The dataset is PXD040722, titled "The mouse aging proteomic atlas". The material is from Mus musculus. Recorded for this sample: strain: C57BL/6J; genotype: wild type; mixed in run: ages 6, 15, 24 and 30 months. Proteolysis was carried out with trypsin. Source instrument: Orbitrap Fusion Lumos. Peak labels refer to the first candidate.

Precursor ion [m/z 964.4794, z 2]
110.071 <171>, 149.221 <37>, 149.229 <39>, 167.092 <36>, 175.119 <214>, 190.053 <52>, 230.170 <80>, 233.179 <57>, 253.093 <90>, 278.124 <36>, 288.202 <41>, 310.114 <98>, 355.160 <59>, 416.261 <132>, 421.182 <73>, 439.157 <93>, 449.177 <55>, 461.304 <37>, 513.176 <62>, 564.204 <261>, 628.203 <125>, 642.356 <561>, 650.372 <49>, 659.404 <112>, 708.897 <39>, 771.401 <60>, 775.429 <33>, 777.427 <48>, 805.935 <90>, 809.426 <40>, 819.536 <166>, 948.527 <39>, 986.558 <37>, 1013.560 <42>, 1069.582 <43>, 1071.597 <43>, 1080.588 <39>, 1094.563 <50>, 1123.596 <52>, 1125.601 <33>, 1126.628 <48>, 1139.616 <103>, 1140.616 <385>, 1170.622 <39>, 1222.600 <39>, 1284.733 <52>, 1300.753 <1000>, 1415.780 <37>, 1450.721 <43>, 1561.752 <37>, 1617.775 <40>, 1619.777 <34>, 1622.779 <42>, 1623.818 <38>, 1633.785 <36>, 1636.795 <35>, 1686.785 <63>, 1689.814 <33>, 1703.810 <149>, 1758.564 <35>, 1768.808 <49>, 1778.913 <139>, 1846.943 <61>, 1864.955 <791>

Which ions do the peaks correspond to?
y1 (175.119) | y2 (288.202) | y3 (416.261) | y5 (642.356) | y6 (771.401) | y8 (1300.753) | y9 (1415.780) | b1 (190.053) | b4 (513.176) | b5 (628.203) | b4-CH4SO (449.177) | b5-CH4SO (564.204) | b8-CH4SO (1222.600) | int(GHD) (310.114) | int(PEQ) (355.160) | int(EGHD) (439.157) | int(PK[TMTpro]E) (659.404) | int(PK[TMTpro]EPEQ) (1013.560) | imm H (110.071)

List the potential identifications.
#1 [Acetyl]-M[Oxidation]EGHDPK[TMTpro]EPEQLR (0.99)

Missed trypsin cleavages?
n = 1; after K7.

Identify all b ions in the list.
b1, b4 and b5.

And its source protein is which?
Heterogeneous nuclear ribonucleoprotein A3 (Gm6793, B2RXM2), residues 1 to 13.